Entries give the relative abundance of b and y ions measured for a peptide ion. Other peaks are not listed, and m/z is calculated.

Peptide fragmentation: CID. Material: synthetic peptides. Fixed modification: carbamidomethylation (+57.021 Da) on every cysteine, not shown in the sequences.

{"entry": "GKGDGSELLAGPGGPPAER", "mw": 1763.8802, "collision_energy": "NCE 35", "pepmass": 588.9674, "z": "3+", "data": {"175.1190": [1, "y1"],"186.1237": [1, "b2"],"208.1004": [1, "b5++"],"236.6293": [1, "y4++"],"243.1452": [1, "b3"],"285.1557": [9, "y5++"],"304.1616": [1, "y2"],"313.6665": [2, "y6++"],"316.1377": [1, "b7++"],"342.1772": [1, "y7++"],"358.1721": [1, "b4"],"375.1987": [1, "y3"],"390.7036": [100, "y8++"],"415.1936": [2, "b5"],"419.2143": [39, "y9++"],"429.2218": [2, "b9++"],"454.7329": [16, "y10++"],"464.7404": [8, "b10++"],"472.2514": [4, "y4"],"493.2511": [15, "b11++"],"502.2256": [1, "b6"],"511.2749": [4, "y11++"],"541.7775": [4, "b12++"],"567.8170": [3, "y12++"],"569.3042": [41, "y5"],"570.2882": [20, "b13++"],"598.7990": [8, "b14++"],"626.3256": [15, "y6"],"631.2682": [1, "b7"],"647.3253": [1, "b15++"],"683.3471": [11, "y7"],"695.8517": [1, "b16++"],"704.3650": [1, "y15++"],"731.3702": [1, "b17++"],"744.3522": [5, "b8"],"780.3999": [30, "y8"],"790.3892": [1, "y17++"],"795.8915": [2, "b18++"],"837.4213": [17, "y9"],"854.4366": [1, "y18++"],"857.4363": [10, "b9"],"908.4584": [5, "y10"],"928.4734": [20, "b10"],"985.4949": [33, "b11"],"1021.5425": [1, "y11"],"1082.5476": [1, "b12"],"1139.5691": [1, "b13"],"1196.5906": [3, "b14"]}}

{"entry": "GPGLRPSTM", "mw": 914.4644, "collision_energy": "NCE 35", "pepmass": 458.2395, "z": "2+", "data": {"150.0583": [19, "y1"],"155.0815": [10, "b2"],"212.1030": [10, "b3"],"241.1477": [1, "b5++"],"251.1060": [15, "y2"],"289.6741": [1, "b6++"],"296.1496": [1, "y5++"],"325.1870": [15, "b4"],"333.1901": [1, "b7++"],"338.1380": [2, "y3"],"381.2024": [12, "y7++"],"383.7140": [46, "b8++"],"429.7287": [31, "y8++"],"435.1908": [78, "y4"],"481.2881": [100, "b5"],"578.3409": [3, "b6"],"591.2919": [56, "y5"],"665.3729": [16, "b7"],"704.3760": [13, "y6"],"761.3975": [56, "y7"],"766.4206": [54, "b8"],"858.4502": [1, "y8"]}}

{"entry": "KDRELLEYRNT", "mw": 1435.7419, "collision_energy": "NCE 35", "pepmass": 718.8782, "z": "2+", "data": {"234.1084": [1, "y2"],"244.1292": [1, "b2"],"378.2242": [1, "b6++"],"390.2096": [2, "y3"],"398.2034": [1, "y6++"],"400.2303": [5, "b3"],"519.2667": [2, "y8++"],"524.2771": [3, "b8++"],"529.2729": [7, "b4"],"553.2729": [66, "y4"],"597.3173": [100, "y9++"],"602.3276": [28, "b9++"],"642.3569": [10, "b5"],"654.8307": [18, "y10++"],"659.3491": [37, "b10++"],"682.3155": [8, "y5"],"755.4410": [6, "b6"],"795.3995": [6, "y6"],"884.4836": [73, "b7"],"908.4836": [12, "y7"],"1037.5262": [13, "y8"],"1047.5470": [4, "b8"],"1193.6273": [2, "y9"],"1203.6481": [1, "b9"],"1308.6543": [1, "y10"],"1317.6909": [1, "b10"]}}

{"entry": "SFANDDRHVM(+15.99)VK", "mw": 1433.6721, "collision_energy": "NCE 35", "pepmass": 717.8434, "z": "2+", "data": {"235.1077": [5, "b2"],"246.1812": [5, "y2"],"306.1448": [5, "b3"],"393.2166": [18, "y3"],"393.2262": [18, "y6++"],"420.1878": [2, "b4"],"450.7396": [4, "y7++"],"472.2045": [7, "b8++"],"492.2850": [8, "y4"],"521.7387": [10, "b9++"],"535.2147": [10, "b5"],"565.2746": [10, "y9++"],"595.2564": [100, "b10++"],"600.7932": [14, "y10++"],"629.3439": [14, "y5"],"644.7906": [77, "b11++"],"650.2416": [18, "b6"],"674.3273": [17, "y11++"],"785.4451": [29, "y6"],"806.3428": [15, "b7"],"900.4720": [26, "y7"],"943.4017": [20, "b8"],"1015.4990": [9, "y8"],"1042.4701": [49, "b9"],"1129.5419": [5, "y9"],"1189.5055": [13, "b10"],"1200.5790": [2, "y10"],"1288.5739": [9, "b11"]}}

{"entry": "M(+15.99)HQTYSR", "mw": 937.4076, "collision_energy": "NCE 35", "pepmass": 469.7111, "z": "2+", "data": {"175.1190": [12, "y1"],"262.1510": [17, "y2"],"285.1016": [53, "b2"],"327.6639": [3, "y5++"],"339.1392": [10, "b5++"],"382.6552": [5, "b6++"],"396.1934": [29, "y6++"],"413.1602": [33, "b3"],"425.2143": [24, "y3"],"514.2078": [7, "b4"],"526.2620": [58, "y4"],"654.3206": [100, "y5"],"677.2712": [4, "b5"],"764.3032": [8, "b6"],"791.3795": [17, "y6"]}}

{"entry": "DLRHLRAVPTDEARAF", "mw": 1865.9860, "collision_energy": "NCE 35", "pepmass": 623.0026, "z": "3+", "data": {"193.1133": [1, "b3++"],"197.1159": [1, "y3++"],"229.1183": [1, "b2"],"237.1234": [2, "y2"],"297.1557": [1, "y5++"],"318.1848": [2, "b5++"],"385.2194": [5, "b3"],"393.2245": [2, "y3"],"396.2354": [12, "b6++"],"405.1931": [3, "y7++"],"431.7539": [5, "b7++"],"453.7194": [10, "y8++"],"464.2616": [49, "y4"],"481.2881": [17, "b8++"],"503.2536": [2, "y9++"],"522.2783": [6, "b4"],"538.7722": [7, "y10++"],"580.3384": [31, "b10++"],"593.3042": [53, "y5"],"616.8228": [7, "y11++"],"635.3624": [3, "b5"],"637.8518": [100, "b11++"],"673.3647": [29, "y12++"],"702.3731": [67, "b12++"],"708.3311": [20, "y6"],"737.8917": [8, "b13++"],"741.8942": [45, "y13++"],"791.4635": [1, "b6"],"809.3788": [8, "y7"],"851.4608": [11, "b15++"],"862.5006": [2, "b7"],"876.4868": [1, "y15++"],"906.4316": [36, "y8"],"961.5690": [1, "b8"],"1005.5000": [4, "y9"],"1058.6218": [1, "b9"],"1076.5371": [5, "y10"],"1159.6694": [1, "b10"],"1274.6964": [1, "b11"],"1345.7223": [1, "y12"]}}

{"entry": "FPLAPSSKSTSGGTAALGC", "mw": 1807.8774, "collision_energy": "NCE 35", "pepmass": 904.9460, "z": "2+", "data": {"349.1540": [8, "y3"],"358.2125": [6, "b3"],"420.1911": [5, "y4"],"429.2496": [28, "b4"],"458.2504": [1, "b9++"],"491.2282": [4, "y5"],"526.3024": [2, "b5"],"552.2902": [1, "b11++"],"555.2664": [1, "y12++"],"592.2759": [2, "y6"],"609.3117": [1, "b13++"],"613.3344": [4, "b6"],"642.2985": [1, "y14++"],"649.2974": [2, "y7"],"659.8355": [2, "b14++"],"690.8248": [15, "y15++"],"695.3541": [5, "b15++"],"700.3665": [5, "b7"],"706.3188": [5, "y8"],"726.3434": [9, "y16++"],"730.8726": [14, "b16++"],"782.8854": [2, "y17++"],"787.4147": [29, "b17++"],"793.3509": [7, "y9"],"815.9254": [13, "b18++"],"828.4614": [10, "b8"],"831.4118": [10, "y18++"],"894.3986": [1, "y10"],"915.4935": [3, "b9"],"981.4306": [5, "y11"],"1016.5411": [9, "b10"],"1103.5731": [14, "b11"],"1109.5255": [6, "y12"],"1160.5946": [6, "b12"],"1196.5576": [4, "y13"],"1217.6161": [7, "b13"],"1283.5896": [3, "y14"],"1318.6637": [9, "b14"],"1380.6423": [100, "y15"],"1389.7009": [17, "b15"],"1451.6794": [17, "y16"],"1460.7380": [24, "b16"],"1564.7635": [4, "y17"],"1573.8220": [6, "b17"],"1630.8435": [3, "b18"],"1661.8163": [1, "y18"]}}

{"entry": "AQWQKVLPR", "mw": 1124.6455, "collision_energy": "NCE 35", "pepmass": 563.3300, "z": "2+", "data": {"175.1190": [8, "y1"],"200.1030": [18, "b2"],"272.1717": [39, "y2"],"306.7132": [2, "y5++"],"370.7425": [1, "y6++"],"371.2057": [1, "b6++"],"385.2558": [61, "y3"],"386.1823": [21, "b3"],"463.7822": [100, "y7++"],"476.2742": [1, "b8++"],"484.3242": [64, "y4"],"514.2408": [10, "b4"],"527.8115": [13, "y8++"],"612.4191": [62, "y5"],"642.3358": [6, "b5"],"740.4777": [42, "y6"],"741.4042": [42, "b6"],"854.4883": [24, "b7"],"926.5571": [62, "y7"],"951.5411": [3, "b8"],"1054.6156": [1, "y8"]}}

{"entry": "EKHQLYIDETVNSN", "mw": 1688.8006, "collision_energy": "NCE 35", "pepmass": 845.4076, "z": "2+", "data": {"258.1448": [5, "b2"],"334.1357": [31, "y3"],"395.2037": [6, "b3"],"433.2041": [13, "y4"],"514.2640": [6, "b8++"],"523.2623": [15, "b4"],"534.2518": [25, "y5"],"629.3091": [16, "b10++"],"636.3464": [67, "b5"],"663.2944": [40, "y6"],"678.8433": [34, "b11++"],"735.8648": [67, "b12++"],"778.3214": [51, "y7"],"779.3808": [94, "b13++"],"799.4097": [60, "b6"],"891.4054": [41, "y8"],"912.4938": [100, "b7"],"1027.5208": [94, "b8"],"1054.4688": [64, "y9"],"1156.5634": [49, "b9"],"1167.5529": [19, "y10"],"1257.6110": [33, "b10"],"1295.6113": [12, "y11"],"1356.6794": [88, "b11"],"1432.6703": [33, "y12"],"1470.7223": [6, "b12"],"1557.7544": [1, "b13"]}}

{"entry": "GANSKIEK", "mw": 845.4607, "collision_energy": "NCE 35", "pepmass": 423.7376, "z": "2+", "data": {"129.0659": [39, "b2"],"147.1128": [48, "y1"],"243.1088": [15, "b3"],"259.1708": [5, "y4++"],"276.1554": [19, "y2"],"286.1635": [3, "b6++"],"302.6869": [7, "y5++"],"330.1408": [20, "b4"],"359.7083": [100, "y6++"],"389.2395": [44, "y3"],"395.2269": [43, "y7++"],"458.2358": [11, "b5"],"517.3344": [20, "y4"],"571.3198": [31, "b6"],"604.3665": [48, "y5"],"700.3624": [68, "b7"],"718.4094": [71, "y6"],"789.4465": [1, "y7"]}}

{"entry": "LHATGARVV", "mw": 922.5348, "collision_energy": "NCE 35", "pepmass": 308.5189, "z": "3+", "data": {"118.0863": [8, "y1"],"187.1315": [1, "y3++"],"212.1212": [10, "b4++"],"217.1547": [7, "y2"],"222.6501": [15, "y4++"],"240.6319": [10, "b5++"],"251.1503": [35, "b2"],"251.1608": [35, "y5++"],"276.1505": [24, "b6++"],"301.6847": [6, "y6++"],"322.1874": [2, "b3"],"337.2032": [1, "y7++"],"354.2010": [17, "b7++"],"373.2558": [47, "y3"],"403.7352": [100, "b8++"],"405.7327": [4, "y8++"],"423.2350": [12, "b4"],"444.2929": [18, "y4"],"480.2565": [12, "b5"],"501.3144": [20, "y5"],"551.2936": [1, "b6"]}}

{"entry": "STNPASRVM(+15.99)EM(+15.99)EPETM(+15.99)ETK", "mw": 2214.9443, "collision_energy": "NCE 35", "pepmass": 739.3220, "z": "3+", "data": {"248.1605": [3, "y2"],"262.6229": [1, "y4++"],"303.1299": [6, "b3"],"313.1467": [1, "y5++"],"377.2031": [3, "y3"],"400.1827": [2, "b4"],"407.2143": [1, "b8++"],"426.1944": [32, "y7++"],"471.2198": [4, "b5"],"480.7320": [3, "b9++"],"490.7157": [3, "y8++"],"524.2385": [6, "y4"],"545.2533": [4, "b10++"],"558.2518": [3, "b6"],"564.2334": [8, "y9++"],"618.7710": [13, "b11++"],"625.2861": [16, "y5"],"628.7547": [14, "y10++"],"683.2923": [85, "b12++"],"702.2724": [25, "y11++"],"714.3529": [7, "b7"],"751.8066": [6, "y12++"],"754.3287": [4, "y6"],"796.3400": [6, "b14++"],"813.4213": [13, "b8"],"829.8572": [16, "y13++"],"846.8638": [2, "b15++"],"851.3815": [100, "y7"],"873.3732": [42, "y14++"],"908.8917": [28, "y15++"],"960.4567": [15, "b9"],"980.4241": [16, "y8"],"1064.9634": [2, "y18++"],"1089.4994": [4, "b10"],"1127.4595": [6, "y9"],"1236.5348": [2, "b11"],"1256.5021": [5, "y10"],"1365.5773": [7, "b12"],"1692.7203": [1, "b15"]}}

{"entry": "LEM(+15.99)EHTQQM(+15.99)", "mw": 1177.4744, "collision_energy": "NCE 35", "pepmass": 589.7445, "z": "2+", "data": {"166.0532": [6, "y1"],"243.1339": [16, "b2"],"294.1118": [30, "y2"],"328.6391": [3, "b5++"],"390.1693": [14, "b3"],"422.1704": [10, "y3"],"443.1922": [10, "b7++"],"507.2215": [56, "b8++"],"519.2119": [14, "b4"],"523.2181": [22, "y4"],"533.2025": [25, "y8++"],"656.2708": [22, "b5"],"660.2770": [22, "y5"],"757.3185": [16, "b6"],"789.3196": [17, "y6"],"885.3771": [81, "b7"],"936.3550": [34, "y7"],"1013.4357": [100, "b8"],"1065.3976": [11, "y8"]}}

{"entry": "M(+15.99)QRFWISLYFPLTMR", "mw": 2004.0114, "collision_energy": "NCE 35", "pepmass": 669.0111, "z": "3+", "data": {"204.1072": [1, "y3++"],"276.1013": [1, "b2"],"290.1390": [1, "b4++"],"306.1594": [3, "y2"],"309.1756": [10, "y5++"],"382.7098": [14, "y6++"],"383.1787": [14, "b5++"],"407.2071": [6, "y3"],"432.2024": [2, "b3"],"439.7207": [7, "b6++"],"464.2415": [7, "y7++"],"483.2367": [13, "b7++"],"520.2912": [9, "y4"],"520.7835": [9, "y8++"],"539.7787": [54, "b8++"],"617.3439": [100, "y5"],"620.8416": [4, "y10++"],"621.3104": [52, "b9++"],"694.8446": [64, "b10++"],"713.8812": [2, "y11++"],"764.4124": [69, "y6"],"765.3501": [33, "b5"],"787.4154": [2, "y12++"],"799.9130": [3, "b12++"],"850.4369": [7, "b13++"],"865.4660": [2, "y13++"],"878.4341": [12, "b6"],"927.4757": [60, "y7"],"929.4952": [6, "y14++"],"965.4662": [6, "b7"],"1040.5597": [4, "y8"],"1078.5503": [8, "b8"],"1127.5918": [6, "y9"],"1240.6758": [1, "y10"],"1241.6135": [5, "b9"],"1388.6820": [3, "b10"]}}